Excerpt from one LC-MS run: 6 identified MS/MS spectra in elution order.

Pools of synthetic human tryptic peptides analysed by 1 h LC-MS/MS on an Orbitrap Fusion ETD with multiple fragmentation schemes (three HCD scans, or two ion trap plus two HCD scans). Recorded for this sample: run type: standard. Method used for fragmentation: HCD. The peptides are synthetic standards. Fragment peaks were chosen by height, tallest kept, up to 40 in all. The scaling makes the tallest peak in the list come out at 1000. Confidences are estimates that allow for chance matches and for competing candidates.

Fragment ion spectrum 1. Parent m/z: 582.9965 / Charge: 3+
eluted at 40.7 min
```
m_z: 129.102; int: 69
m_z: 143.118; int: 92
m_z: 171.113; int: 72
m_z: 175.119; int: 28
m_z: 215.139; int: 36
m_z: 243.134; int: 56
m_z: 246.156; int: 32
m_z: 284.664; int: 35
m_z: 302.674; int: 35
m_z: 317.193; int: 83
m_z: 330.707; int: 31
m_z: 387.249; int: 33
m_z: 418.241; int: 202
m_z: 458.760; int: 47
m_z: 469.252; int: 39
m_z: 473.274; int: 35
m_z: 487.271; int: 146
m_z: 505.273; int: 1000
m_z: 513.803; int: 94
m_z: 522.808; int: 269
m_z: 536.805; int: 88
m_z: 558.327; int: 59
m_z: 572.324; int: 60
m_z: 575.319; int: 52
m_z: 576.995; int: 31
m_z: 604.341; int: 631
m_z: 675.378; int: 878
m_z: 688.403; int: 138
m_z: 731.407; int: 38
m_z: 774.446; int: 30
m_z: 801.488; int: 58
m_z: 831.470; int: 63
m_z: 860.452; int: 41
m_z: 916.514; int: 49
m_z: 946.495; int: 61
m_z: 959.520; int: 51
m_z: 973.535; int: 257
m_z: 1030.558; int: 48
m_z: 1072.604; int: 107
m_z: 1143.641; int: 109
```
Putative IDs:
1. LEKGFILDGVAVSTAAR (prob. 0.99)
Modified residues: none; Bond coverage: 13 of 16; Residues whose order the peaks leave open: L1-E2, K3-F5
Interpreted peaks:
```
m_z: 129.102; int: 69; annotation: ?
m_z: 143.118; int: 92; annotation: internal VA-CO
m_z: 171.113; int: 72; annotation: internal VA
m_z: 175.119; int: 28; annotation: y1+
m_z: 215.139; int: 36; annotation: a2+
m_z: 243.134; int: 56; annotation: b2+
m_z: 246.156; int: 32; annotation: y2+
m_z: 284.664; int: 35; annotation: ?
m_z: 302.674; int: 35; annotation: y6++
m_z: 317.193; int: 83; annotation: y3+
m_z: 330.707; int: 31; annotation: ?
m_z: 387.249; int: 33; annotation: ?
m_z: 418.241; int: 202; annotation: y4+
m_z: 458.760; int: 47; annotation: b8++
m_z: 469.252; int: 39; annotation: ?
m_z: 473.274; int: 35; annotation: ?
m_z: 487.271; int: 146; annotation: b9++
m_z: 505.273; int: 1000; annotation: y5+
m_z: 513.803; int: 94; annotation: ?
m_z: 522.808; int: 269; annotation: ?
m_z: 536.805; int: 88; annotation: b10++
m_z: 558.327; int: 59; annotation: ?
m_z: 572.324; int: 60; annotation: b11++
m_z: 575.319; int: 52; annotation: b5+
m_z: 576.995; int: 31; annotation: p-H2O+++
m_z: 604.341; int: 631; annotation: y6+
m_z: 675.378; int: 878; annotation: y7+
m_z: 688.403; int: 138; annotation: b6+
m_z: 731.407; int: 38; annotation: ?
m_z: 774.446; int: 30; annotation: y8+
m_z: 801.488; int: 58; annotation: b7+
m_z: 831.470; int: 63; annotation: y9+
m_z: 860.452; int: 41; annotation: ?
m_z: 916.514; int: 49; annotation: b8+
m_z: 946.495; int: 61; annotation: y10+
m_z: 959.520; int: 51; annotation: ?
m_z: 973.535; int: 257; annotation: b9+
m_z: 1030.558; int: 48; annotation: ?
m_z: 1072.604; int: 107; annotation: b10+
m_z: 1143.641; int: 109; annotation: b11+
```

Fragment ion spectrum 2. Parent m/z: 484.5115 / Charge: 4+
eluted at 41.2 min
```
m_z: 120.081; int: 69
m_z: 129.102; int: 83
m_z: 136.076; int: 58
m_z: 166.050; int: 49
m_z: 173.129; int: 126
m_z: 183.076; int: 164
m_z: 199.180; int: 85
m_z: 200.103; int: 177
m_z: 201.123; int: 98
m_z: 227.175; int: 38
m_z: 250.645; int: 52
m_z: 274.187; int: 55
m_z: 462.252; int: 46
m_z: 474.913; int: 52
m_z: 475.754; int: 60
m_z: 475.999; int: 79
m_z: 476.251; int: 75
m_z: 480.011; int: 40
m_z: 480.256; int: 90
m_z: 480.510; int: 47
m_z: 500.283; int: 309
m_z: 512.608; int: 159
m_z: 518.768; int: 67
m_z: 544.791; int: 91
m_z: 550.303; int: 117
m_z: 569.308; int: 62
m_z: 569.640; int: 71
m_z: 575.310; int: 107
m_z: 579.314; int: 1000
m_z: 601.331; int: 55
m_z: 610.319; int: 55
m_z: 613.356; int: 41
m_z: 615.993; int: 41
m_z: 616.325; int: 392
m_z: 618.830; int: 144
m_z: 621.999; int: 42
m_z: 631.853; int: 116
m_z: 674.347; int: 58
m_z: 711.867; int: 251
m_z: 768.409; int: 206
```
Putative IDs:
1. AQSLLC(+57.02)LLRHGADPEVR (prob. 0.99)
Modified residues: carbamidomethylation on C6; Bond coverage: 10 of 16; Residues whose order the peaks leave open: R9-D13, P14-E15, V16-R17
Interpreted peaks:
```
m_z: 120.081; int: 69; annotation: ?
m_z: 129.102; int: 83; annotation: ?
m_z: 136.076; int: 58; annotation: ?
m_z: 166.050; int: 49; annotation: ?
m_z: 173.129; int: 126; annotation: internal SL-CO
m_z: 183.076; int: 164; annotation: b2-NH3+
m_z: 199.180; int: 85; annotation: internal LL-CO
m_z: 200.103; int: 177; annotation: b2+
m_z: 201.123; int: 98; annotation: internal SL
m_z: 227.175; int: 38; annotation: internal LL
m_z: 250.645; int: 52; annotation: y4++
m_z: 274.187; int: 55; annotation: y2+
m_z: 462.252; int: 46; annotation: ?
m_z: 474.913; int: 52; annotation: y12+++
m_z: 475.754; int: 60; annotation: ?
m_z: 475.999; int: 79; annotation: ?
m_z: 476.251; int: 75; annotation: ?
m_z: 480.011; int: 40; annotation: p-H2O++++
m_z: 480.256; int: 90; annotation: p-NH3++++
m_z: 480.510; int: 47; annotation: p-NH3++++ isotope
m_z: 500.283; int: 309; annotation: y4+
m_z: 512.608; int: 159; annotation: y13+++
m_z: 518.768; int: 67; annotation: y9++
m_z: 544.791; int: 91; annotation: ?
m_z: 550.303; int: 117; annotation: y14+++
m_z: 569.308; int: 62; annotation: ?
m_z: 569.640; int: 71; annotation: ?
m_z: 575.310; int: 107; annotation: y10++
m_z: 579.314; int: 1000; annotation: y15+++
m_z: 601.331; int: 55; annotation: ?
m_z: 610.319; int: 55; annotation: ?
m_z: 613.356; int: 41; annotation: ?
m_z: 615.993; int: 41; annotation: ?
m_z: 616.325; int: 392; annotation: ?
m_z: 618.830; int: 144; annotation: ?
m_z: 621.999; int: 42; annotation: y16+++
m_z: 631.853; int: 116; annotation: y11++
m_z: 674.347; int: 58; annotation: ?
m_z: 711.867; int: 251; annotation: y12++
m_z: 768.409; int: 206; annotation: y13++
```

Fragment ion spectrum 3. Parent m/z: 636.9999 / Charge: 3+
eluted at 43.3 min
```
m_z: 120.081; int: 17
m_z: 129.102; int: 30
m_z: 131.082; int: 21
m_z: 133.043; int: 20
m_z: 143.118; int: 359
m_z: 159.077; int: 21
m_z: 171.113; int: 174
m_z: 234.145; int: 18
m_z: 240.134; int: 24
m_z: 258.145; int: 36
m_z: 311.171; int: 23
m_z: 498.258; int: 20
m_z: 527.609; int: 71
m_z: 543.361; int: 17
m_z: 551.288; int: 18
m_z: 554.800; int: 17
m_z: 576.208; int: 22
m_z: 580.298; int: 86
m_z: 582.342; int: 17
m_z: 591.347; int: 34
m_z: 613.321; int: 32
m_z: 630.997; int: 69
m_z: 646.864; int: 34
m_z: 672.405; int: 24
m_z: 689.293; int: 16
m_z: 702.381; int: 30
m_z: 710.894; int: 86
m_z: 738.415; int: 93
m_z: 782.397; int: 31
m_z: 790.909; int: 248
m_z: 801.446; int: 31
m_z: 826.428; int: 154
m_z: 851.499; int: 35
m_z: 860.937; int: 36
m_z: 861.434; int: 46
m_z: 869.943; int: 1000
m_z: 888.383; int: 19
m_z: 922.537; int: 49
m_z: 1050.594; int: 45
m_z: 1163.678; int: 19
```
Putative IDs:
1. AVSAC(+57.02)QEIQAIFTQKSK (prob. 0.99)
Modified residues: carbamidomethylation on C5; Bond coverage: 13 of 16; Residues whose order the peaks leave open: T13-K15, S16-K17
Interpreted peaks:
```
m_z: 120.081; int: 17; annotation: immonium F
m_z: 129.102; int: 30; annotation: y1-H2O+
m_z: 131.082; int: 21; annotation: internal SA-CO
m_z: 133.043; int: 20; annotation: immonium C(cam)
m_z: 143.118; int: 359; annotation: a2+
m_z: 159.077; int: 21; annotation: internal SA
m_z: 171.113; int: 174; annotation: b2+
m_z: 234.145; int: 18; annotation: y2+
m_z: 240.134; int: 24; annotation: b3-H2O+
m_z: 258.145; int: 36; annotation: b3+
m_z: 311.171; int: 23; annotation: b4-H2O+
m_z: 498.258; int: 20; annotation: ?
m_z: 527.609; int: 71; annotation: ?
m_z: 543.361; int: 17; annotation: ?
m_z: 551.288; int: 18; annotation: y14+++
m_z: 554.800; int: 17; annotation: ?
m_z: 576.208; int: 22; annotation: ?
m_z: 580.298; int: 86; annotation: y15+++
m_z: 582.342; int: 17; annotation: y10++
m_z: 591.347; int: 34; annotation: y5+
m_z: 613.321; int: 32; annotation: y16+++
m_z: 630.997; int: 69; annotation: p-H2O+++
m_z: 646.864; int: 34; annotation: y11++
m_z: 672.405; int: 24; annotation: ?
m_z: 689.293; int: 16; annotation: ?
m_z: 702.381; int: 30; annotation: y12-NH3++
m_z: 710.894; int: 86; annotation: y12++
m_z: 738.415; int: 93; annotation: y6+
m_z: 782.397; int: 31; annotation: y13-NH3++
m_z: 790.909; int: 248; annotation: y13++
m_z: 801.446; int: 31; annotation: ?
m_z: 826.428; int: 154; annotation: y14++
m_z: 851.499; int: 35; annotation: y7+
m_z: 860.937; int: 36; annotation: y15-H2O++
m_z: 861.434; int: 46; annotation: y15-NH3++
m_z: 869.943; int: 1000; annotation: y15++
m_z: 888.383; int: 19; annotation: ?
m_z: 922.537; int: 49; annotation: y8+
m_z: 1050.594; int: 45; annotation: y9+
m_z: 1163.678; int: 19; annotation: y10+
```

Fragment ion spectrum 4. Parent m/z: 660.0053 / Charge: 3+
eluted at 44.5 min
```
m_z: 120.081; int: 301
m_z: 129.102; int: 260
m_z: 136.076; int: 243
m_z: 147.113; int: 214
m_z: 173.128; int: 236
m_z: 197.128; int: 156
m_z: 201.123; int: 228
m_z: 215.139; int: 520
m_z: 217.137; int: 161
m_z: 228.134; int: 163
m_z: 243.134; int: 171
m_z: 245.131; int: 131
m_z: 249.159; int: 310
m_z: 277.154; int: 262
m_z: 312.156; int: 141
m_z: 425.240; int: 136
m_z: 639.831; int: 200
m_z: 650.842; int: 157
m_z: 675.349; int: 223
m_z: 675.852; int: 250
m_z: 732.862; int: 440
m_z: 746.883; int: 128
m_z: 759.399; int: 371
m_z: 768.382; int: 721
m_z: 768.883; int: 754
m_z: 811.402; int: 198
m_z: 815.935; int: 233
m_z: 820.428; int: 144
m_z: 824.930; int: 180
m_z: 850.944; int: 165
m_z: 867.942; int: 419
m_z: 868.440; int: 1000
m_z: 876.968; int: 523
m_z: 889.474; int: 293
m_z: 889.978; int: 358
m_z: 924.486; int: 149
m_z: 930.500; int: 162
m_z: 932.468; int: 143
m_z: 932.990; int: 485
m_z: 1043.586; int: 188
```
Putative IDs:
1. EISLADAGTYYC(+57.02)VKFIK (prob. 0.90)
Modified residues: carbamidomethylation on C12; Bond coverage: 7 of 16; Residues whose order the peaks leave open: E1-I2, G8-I16
Interpreted peaks:
```
m_z: 120.081; int: 301; annotation: immonium F
m_z: 129.102; int: 260; annotation: y1-H2O+
m_z: 136.076; int: 243; annotation: immonium Y
m_z: 147.113; int: 214; annotation: y1+
m_z: 173.128; int: 236; annotation: internal IS-CO
m_z: 197.128; int: 156; annotation: ?
m_z: 201.123; int: 228; annotation: internal IS
m_z: 215.139; int: 520; annotation: a2+
m_z: 217.137; int: 161; annotation: ?
m_z: 228.134; int: 163; annotation: ?
m_z: 243.134; int: 171; annotation: b2+
m_z: 245.131; int: 131; annotation: ?
m_z: 249.159; int: 310; annotation: ?
m_z: 277.154; int: 262; annotation: ?
m_z: 312.156; int: 141; annotation: b3-H2O+
m_z: 425.240; int: 136; annotation: b4-H2O+
m_z: 639.831; int: 200; annotation: y10++
m_z: 650.842; int: 157; annotation: ?
m_z: 675.349; int: 223; annotation: y11++
m_z: 675.852; int: 250; annotation: y11++ isotope
m_z: 732.862; int: 440; annotation: y12++
m_z: 746.883; int: 128; annotation: ?
m_z: 759.399; int: 371; annotation: ?
m_z: 768.382; int: 721; annotation: y13++
m_z: 768.883; int: 754; annotation: y13++ isotope
m_z: 811.402; int: 198; annotation: ?
m_z: 815.935; int: 233; annotation: ?
m_z: 820.428; int: 144; annotation: ?
m_z: 824.930; int: 180; annotation: y14++
m_z: 850.944; int: 165; annotation: ?
m_z: 867.942; int: 419; annotation: ?
m_z: 868.440; int: 1000; annotation: y15++
m_z: 876.968; int: 523; annotation: ?
m_z: 889.474; int: 293; annotation: ?
m_z: 889.978; int: 358; annotation: ?
m_z: 924.486; int: 149; annotation: ?
m_z: 930.500; int: 162; annotation: ?
m_z: 932.468; int: 143; annotation: ?
m_z: 932.990; int: 485; annotation: ?
m_z: 1043.586; int: 188; annotation: ?
```

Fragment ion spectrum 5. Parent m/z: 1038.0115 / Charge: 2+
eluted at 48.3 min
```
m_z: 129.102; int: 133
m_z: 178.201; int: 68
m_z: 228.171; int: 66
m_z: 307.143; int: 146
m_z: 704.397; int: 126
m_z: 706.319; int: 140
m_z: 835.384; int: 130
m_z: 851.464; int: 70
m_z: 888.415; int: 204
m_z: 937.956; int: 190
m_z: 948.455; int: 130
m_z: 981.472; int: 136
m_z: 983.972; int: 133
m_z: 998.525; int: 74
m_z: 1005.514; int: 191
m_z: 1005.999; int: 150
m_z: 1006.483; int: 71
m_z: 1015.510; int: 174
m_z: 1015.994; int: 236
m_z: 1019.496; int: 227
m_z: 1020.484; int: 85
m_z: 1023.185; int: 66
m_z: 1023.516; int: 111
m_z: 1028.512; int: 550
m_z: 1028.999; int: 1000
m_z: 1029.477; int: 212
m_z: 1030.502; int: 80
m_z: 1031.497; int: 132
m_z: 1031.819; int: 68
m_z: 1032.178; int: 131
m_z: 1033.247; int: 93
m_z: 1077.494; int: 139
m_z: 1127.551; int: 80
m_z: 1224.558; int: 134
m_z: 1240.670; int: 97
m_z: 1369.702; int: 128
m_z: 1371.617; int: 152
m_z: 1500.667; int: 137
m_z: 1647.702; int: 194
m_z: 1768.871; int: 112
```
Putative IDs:
1. ISVKFEFFELEGNEVC(+57.02)K (prob. 0.99)
Modified residues: carbamidomethylation on C16; Bond coverage: 11 of 16; Residues whose order the peaks leave open: K4-F5, G12-V15, C16-K17
Interpreted peaks:
```
m_z: 129.102; int: 133; annotation: y1-H2O+
m_z: 178.201; int: 68; annotation: ?
m_z: 228.171; int: 66; annotation: internal VK
m_z: 307.143; int: 146; annotation: y2+
m_z: 704.397; int: 126; annotation: b6+
m_z: 706.319; int: 140; annotation: y6+
m_z: 835.384; int: 130; annotation: ?
m_z: 851.464; int: 70; annotation: b7+
m_z: 888.415; int: 204; annotation: y14++
m_z: 937.956; int: 190; annotation: y15++
m_z: 948.455; int: 130; annotation: y8+
m_z: 981.472; int: 136; annotation: y16++
m_z: 983.972; int: 133; annotation: ?
m_z: 998.525; int: 74; annotation: b8+
m_z: 1005.514; int: 191; annotation: ?
m_z: 1005.999; int: 150; annotation: ?
m_z: 1006.483; int: 71; annotation: ?
m_z: 1015.510; int: 174; annotation: ?
m_z: 1015.994; int: 236; annotation: ?
m_z: 1019.496; int: 227; annotation: ?
m_z: 1020.484; int: 85; annotation: ?
m_z: 1023.185; int: 66; annotation: ?
m_z: 1023.516; int: 111; annotation: ?
m_z: 1028.512; int: 550; annotation: ?
m_z: 1028.999; int: 1000; annotation: p-H2O++
m_z: 1029.477; int: 212; annotation: ?
m_z: 1030.502; int: 80; annotation: ?
m_z: 1031.497; int: 132; annotation: ?
m_z: 1031.819; int: 68; annotation: ?
m_z: 1032.178; int: 131; annotation: ?
m_z: 1033.247; int: 93; annotation: ?
m_z: 1077.494; int: 139; annotation: y9+
m_z: 1127.551; int: 80; annotation: ?
m_z: 1224.558; int: 134; annotation: y10+
m_z: 1240.670; int: 97; annotation: b10+
m_z: 1369.702; int: 128; annotation: b11+
m_z: 1371.617; int: 152; annotation: y11+
m_z: 1500.667; int: 137; annotation: y12+
m_z: 1647.702; int: 194; annotation: ?
m_z: 1768.871; int: 112; annotation: b15+
```

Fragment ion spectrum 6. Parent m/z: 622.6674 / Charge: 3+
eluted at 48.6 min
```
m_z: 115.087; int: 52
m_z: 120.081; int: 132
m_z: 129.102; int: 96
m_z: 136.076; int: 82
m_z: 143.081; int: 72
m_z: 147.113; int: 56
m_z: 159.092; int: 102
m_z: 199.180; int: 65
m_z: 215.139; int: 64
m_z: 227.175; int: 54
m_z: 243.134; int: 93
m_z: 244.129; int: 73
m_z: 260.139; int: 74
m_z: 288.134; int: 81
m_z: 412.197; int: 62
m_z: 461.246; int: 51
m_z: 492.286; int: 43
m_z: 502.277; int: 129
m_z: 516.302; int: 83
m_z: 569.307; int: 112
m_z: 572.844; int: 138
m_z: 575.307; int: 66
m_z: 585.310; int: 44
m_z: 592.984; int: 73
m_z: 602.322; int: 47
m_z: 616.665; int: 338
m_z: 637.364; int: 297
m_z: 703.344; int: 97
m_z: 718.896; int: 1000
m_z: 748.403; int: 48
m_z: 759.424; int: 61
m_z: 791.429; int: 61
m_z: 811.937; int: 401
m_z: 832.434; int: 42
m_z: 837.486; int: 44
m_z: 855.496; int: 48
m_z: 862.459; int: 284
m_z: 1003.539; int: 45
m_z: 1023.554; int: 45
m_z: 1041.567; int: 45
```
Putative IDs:
1. AATWYEITIRSISAAGR (prob. 0.90)
Modified residues: none; Bond coverage: 7 of 16; Residues whose order the peaks leave open: T8-I12, S13-R17
Interpreted peaks:
```
m_z: 115.087; int: 52; annotation: a2+
m_z: 120.081; int: 132; annotation: ?
m_z: 129.102; int: 96; annotation: ?
m_z: 136.076; int: 82; annotation: immonium Y
m_z: 143.081; int: 72; annotation: b2+
m_z: 147.113; int: 56; annotation: ?
m_z: 159.092; int: 102; annotation: immonium W
m_z: 199.180; int: 65; annotation: ?
m_z: 215.139; int: 64; annotation: internal IT
m_z: 227.175; int: 54; annotation: ?
m_z: 243.134; int: 93; annotation: internal EI
m_z: 244.129; int: 73; annotation: b3+
m_z: 260.139; int: 74; annotation: internal TW-CO
m_z: 288.134; int: 81; annotation: internal TW
m_z: 412.197; int: 62; annotation: b4-H2O+
m_z: 461.246; int: 51; annotation: y5+
m_z: 492.286; int: 43; annotation: ?
m_z: 502.277; int: 129; annotation: ?
m_z: 516.302; int: 83; annotation: y10++
m_z: 569.307; int: 112; annotation: ?
m_z: 572.844; int: 138; annotation: y11++
m_z: 575.307; int: 66; annotation: y15+++
m_z: 585.310; int: 44; annotation: ?
m_z: 592.984; int: 73; annotation: ?
m_z: 602.322; int: 47; annotation: ?
m_z: 616.665; int: 338; annotation: p-H2O+++
m_z: 637.364; int: 297; annotation: y12++
m_z: 703.344; int: 97; annotation: ?
m_z: 718.896; int: 1000; annotation: y13++
m_z: 748.403; int: 48; annotation: ?
m_z: 759.424; int: 61; annotation: ?
m_z: 791.429; int: 61; annotation: ?
m_z: 811.937; int: 401; annotation: y14++
m_z: 832.434; int: 42; annotation: ?
m_z: 837.486; int: 44; annotation: ?
m_z: 855.496; int: 48; annotation: ?
m_z: 862.459; int: 284; annotation: y15++
m_z: 1003.539; int: 45; annotation: ?
m_z: 1023.554; int: 45; annotation: ?
m_z: 1041.567; int: 45; annotation: ?
```